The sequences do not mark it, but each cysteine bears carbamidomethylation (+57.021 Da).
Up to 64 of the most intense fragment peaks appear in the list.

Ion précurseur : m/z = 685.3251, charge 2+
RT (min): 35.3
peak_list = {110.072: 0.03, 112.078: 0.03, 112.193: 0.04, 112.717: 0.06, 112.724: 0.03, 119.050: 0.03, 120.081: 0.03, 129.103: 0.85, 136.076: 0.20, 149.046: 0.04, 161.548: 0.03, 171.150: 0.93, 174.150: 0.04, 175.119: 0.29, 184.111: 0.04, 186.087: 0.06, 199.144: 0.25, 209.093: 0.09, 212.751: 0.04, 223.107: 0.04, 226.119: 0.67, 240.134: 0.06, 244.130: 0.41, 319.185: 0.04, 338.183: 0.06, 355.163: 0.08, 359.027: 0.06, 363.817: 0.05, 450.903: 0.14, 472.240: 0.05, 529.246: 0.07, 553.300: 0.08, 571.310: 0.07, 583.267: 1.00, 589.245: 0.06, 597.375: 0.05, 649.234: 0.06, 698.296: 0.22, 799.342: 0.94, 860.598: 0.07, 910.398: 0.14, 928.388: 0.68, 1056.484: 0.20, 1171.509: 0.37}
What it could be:
1. VVDKETDNMYR (confidence 0.99)
Monoisotopic mass: 1368.6344 Da | Intensity explained: 65%
Identified fragments: [(136.076, "Y immonium"), (171.150, "a2"), (175.119, "y1"), (199.144, "b2"), (244.130, "internal-DK"), (338.183, "y2"), (472.240, "internal-VDKE"), (553.300, "b5-H2O"), (571.310, "b5"), (583.267, "y4"), (698.296, "y5"), (799.342, "y6"), (928.388, "y7"), (1056.484, "y8"), (1171.509, "y9")]

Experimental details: The sample was obtained from Homo sapiens. Fragmentation was done with HCD.